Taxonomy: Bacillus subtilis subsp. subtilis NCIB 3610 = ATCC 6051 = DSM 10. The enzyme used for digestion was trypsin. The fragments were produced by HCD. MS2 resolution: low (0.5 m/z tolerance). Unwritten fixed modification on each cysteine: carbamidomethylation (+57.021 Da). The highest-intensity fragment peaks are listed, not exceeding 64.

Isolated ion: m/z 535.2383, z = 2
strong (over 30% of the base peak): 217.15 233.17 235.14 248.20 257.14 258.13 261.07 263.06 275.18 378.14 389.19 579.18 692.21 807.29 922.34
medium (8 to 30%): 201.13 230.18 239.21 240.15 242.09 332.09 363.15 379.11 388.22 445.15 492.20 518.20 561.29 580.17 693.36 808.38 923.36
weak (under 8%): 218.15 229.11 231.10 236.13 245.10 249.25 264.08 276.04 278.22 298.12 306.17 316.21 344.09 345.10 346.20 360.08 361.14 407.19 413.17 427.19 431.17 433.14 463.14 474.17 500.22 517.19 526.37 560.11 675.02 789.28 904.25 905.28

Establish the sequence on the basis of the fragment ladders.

The precursor ion (m/z 535.2383, charge 2+) has a neutral mass of 1068.462 Da.

Beginning at water plus a proton (19.018), read the y ions from the C-terminus:
y2 248.20: +229.18 = a mass that would fit D + N, or K/Q + T
y3 363.15: +114.95 = D
y4 492.20: +129.05 = E
y5 579.18: +86.98 = S
y6 692.21: +113.03 = L/I
y7 807.29: +115.08 = D
y8 922.34: +115.05 = D
Between the last y ion and the whole peptide (MH+): 147.13 = F

The b series goes from the N-terminus, and its starting value is a proton (1.007):
b2 263.06: +262.05 = a mass that would fit D + F, or D + M(+15.99), or M + M, or V + Y
b3 378.14: +115.08 = D
b(n) 923.36: +545.22 = a gap, left open
From: last b ion; to: whole peptide (MH+ - H2O); difference: 128.10 = K/Q

From b 923.36, y 248.20 and the neutral mass: 101.08 = T

We match the spectrum to FDDLSEDTK, calculated mass 1068.461 Da. These steps cannot tell L from I or K from Q.

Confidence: 0.99
Fragment annotation: 807.29 is y7; 579.18 is y5; 922.34 is y8; 248.20 is y2; 235.14 is a2; 378.14 is b3; 263.06 is b2; 692.21 is y6; 923.36 is b8; 363.15 is y3; 808.38 is y7 13C; 492.20 is y4; 580.17 is y5 13C; 379.11 is b3 13C; 230.18 is y2-18; 693.36 is y6 13C; 561.29 is y5-18; 463.14 is a4; 346.20 is y3-17; 560.11 is b5-18; 789.28 is y7-18; 526.37 is precursor-18(2+); 245.10 is b2-18; 360.08 is b3-18